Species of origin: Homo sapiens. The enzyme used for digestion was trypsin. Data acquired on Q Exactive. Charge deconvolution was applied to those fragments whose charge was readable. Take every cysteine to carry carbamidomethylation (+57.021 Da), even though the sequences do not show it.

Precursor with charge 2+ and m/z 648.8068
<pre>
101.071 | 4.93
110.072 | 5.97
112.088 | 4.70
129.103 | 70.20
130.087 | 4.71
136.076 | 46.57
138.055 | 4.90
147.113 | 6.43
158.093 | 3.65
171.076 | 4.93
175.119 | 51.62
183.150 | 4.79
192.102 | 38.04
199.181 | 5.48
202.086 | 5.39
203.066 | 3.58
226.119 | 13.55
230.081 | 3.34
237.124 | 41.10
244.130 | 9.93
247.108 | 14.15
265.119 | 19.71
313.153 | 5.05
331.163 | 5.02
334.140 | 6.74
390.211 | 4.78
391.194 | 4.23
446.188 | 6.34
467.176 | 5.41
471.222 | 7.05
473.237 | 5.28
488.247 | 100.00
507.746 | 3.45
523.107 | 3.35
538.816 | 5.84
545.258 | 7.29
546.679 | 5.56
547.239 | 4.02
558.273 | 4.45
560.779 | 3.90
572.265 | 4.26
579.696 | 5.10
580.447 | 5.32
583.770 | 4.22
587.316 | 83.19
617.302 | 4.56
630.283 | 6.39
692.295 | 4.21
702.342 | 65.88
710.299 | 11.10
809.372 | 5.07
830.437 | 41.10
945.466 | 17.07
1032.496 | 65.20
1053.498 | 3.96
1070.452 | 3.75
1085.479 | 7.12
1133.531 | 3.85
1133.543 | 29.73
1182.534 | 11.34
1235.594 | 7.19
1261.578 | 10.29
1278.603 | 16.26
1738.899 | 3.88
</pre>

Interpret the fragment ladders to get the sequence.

Neutral precursor mass: 1295.599 Da, from m/z 648.8068 at charge 2+.

With water plus a proton (19.018) as the starting point, the y ladder from the C-terminus reads:
y1 175.119: +156.101 = R
y3 391.194: +216.075 = a gap consistent with D + T, or E + S
y4 488.247: +97.053 = P
y5 587.316: +99.069 = V
y6 702.342: +115.026 = D
y7 830.437: +128.095 = K
y8 945.466: +115.029 = D
y9 1032.496: +87.030 = S
y10 1133.543: +101.047 = T
Whole peptide (MH+) minus the last y ion: 163.06 = Y

Reading from the N-terminal end, the b series starts at a proton (1.007):
b2 265.119: +264.112 = a gap consistent with T + Y
b4 467.176: +202.057 = a gap consistent with D + S
b6 710.299: +243.123 = a gap consistent with D + K, or R + S
b7 809.372: +99.073 = V

So far the sequence reads YTSDKDVP[gap 216.075]R, with masses in place of the unread parts.

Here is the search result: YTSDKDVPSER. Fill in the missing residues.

The gap of 216.075 is SE, calculated 216.075.
The whole peptide comes to 1295.599 Da, against 1295.599 measured.

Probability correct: 99%
Assigned peaks:
112.088 immonium R-NH3
136.076 immonium Y
158.093 y1-NH3+
175.119 y1+
203.066 internal SD
237.124 a2+
244.130 internal DK
247.108 b2-H2O+
265.119 b2+
313.153 internal SDK-H2O
331.163 internal SDK
334.140 b3-H2O+
391.194 y3+
446.188 internal SDKD
467.176 b4+
471.222 y4-NH3+
473.237 y8++
488.247 y4+
507.746 y9-H2O++
558.273 y10-H2O++
587.316 y5+
692.295 b6-H2O+
702.342 y6+
710.299 b6+
809.372 b7+
830.437 y7+
945.466 y8+
1032.496 y9+
1133.543 y10+